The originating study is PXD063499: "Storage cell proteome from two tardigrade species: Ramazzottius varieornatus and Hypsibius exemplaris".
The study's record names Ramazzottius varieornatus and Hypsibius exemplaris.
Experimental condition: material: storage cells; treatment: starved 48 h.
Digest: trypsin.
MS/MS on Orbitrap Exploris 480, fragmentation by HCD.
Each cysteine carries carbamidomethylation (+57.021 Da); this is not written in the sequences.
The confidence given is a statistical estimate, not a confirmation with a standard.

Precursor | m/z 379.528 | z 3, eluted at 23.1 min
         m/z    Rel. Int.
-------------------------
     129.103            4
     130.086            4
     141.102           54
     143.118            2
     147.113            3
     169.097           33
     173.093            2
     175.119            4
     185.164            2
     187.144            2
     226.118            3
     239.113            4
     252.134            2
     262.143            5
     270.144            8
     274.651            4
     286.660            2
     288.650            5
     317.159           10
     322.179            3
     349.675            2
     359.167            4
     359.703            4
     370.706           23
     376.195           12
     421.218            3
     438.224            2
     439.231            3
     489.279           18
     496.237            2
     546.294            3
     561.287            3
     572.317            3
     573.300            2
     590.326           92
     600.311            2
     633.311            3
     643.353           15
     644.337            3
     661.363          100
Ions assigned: [(147.113, "y1 +K"), (262.143, "y2 +D"), (561.287, "y5 +GIE"), (349.675, "y6^2 +H"), (439.231, "b4"), (288.650, "b5^2 +H"), (633.311, "b6 +G"), (317.159, "b6^2"), (438.224, "b8^2 +IE"), (129.103, "y1-H2O"), (130.086, "y1-NH3"), (496.237, "y9-NH3^2"), (239.113, "b2-H2O"), (421.218, "b4-H2O")]
Sequences that fit:
1. QQLS[Dehydrated]HGIEDK, unlikely, 35%
2. none of these, likely, 65%
Neutral mass: 1135.562 Da